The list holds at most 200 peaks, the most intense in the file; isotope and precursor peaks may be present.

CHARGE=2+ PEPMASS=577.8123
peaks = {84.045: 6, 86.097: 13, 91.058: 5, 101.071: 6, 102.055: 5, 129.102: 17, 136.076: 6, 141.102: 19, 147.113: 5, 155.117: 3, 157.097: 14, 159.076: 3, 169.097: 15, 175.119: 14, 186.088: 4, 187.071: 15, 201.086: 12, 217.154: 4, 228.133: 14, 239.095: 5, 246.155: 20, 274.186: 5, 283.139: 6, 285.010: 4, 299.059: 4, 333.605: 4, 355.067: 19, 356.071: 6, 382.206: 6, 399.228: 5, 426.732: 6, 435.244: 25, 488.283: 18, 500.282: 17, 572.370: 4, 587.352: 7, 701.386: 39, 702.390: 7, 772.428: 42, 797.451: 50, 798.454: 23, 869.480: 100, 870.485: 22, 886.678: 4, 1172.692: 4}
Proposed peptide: ADVPANVIEAR
Certainty: 0.99
Alternative assignments: none
PTMs: none; Elemental formula: C49H83N15O17; Precursor error: +0.8 ppm; Matched intensity: 64%; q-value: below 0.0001; Protein: Uncharacterized protein (CHLRE_09g410250v5, A8J4M8); Taxon: Chlamydomonas reinhardtii
Peak labels: [(869.480, "y8"), (772.428, "y7"), (701.386, "y6"), (435.244, "y8++"), (870.485, "y8 isotope"), (246.155, "y2"), (141.102, "int(PA-CO)"), (488.283, "y4"), (169.097, "int(PA)"), (187.071, "b2"), (175.119, "y1"), (86.097, "imm. L/I"), (201.086, "int(EA)"), (587.352, "y5"), (702.390, "y6 isotope"), (283.139, "int(PAN)"), (382.206, "int(VPAN)"), (426.732, "y8-NH3++"), (84.045, "imm. E-H2O"), (102.055, "imm. E"), (186.088, "int(AN)"), (159.076, "a2")]

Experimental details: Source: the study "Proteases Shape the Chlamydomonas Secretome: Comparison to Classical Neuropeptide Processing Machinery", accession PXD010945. Source organism: Chlamydomonas reinhardtii. Sample details: material: soluble secretome of mating gametes; extract: SDS-PAGE gel slice, tryptic digest. Enzyme: trypsin. Instrument for these spectra: Orbitrap Fusion.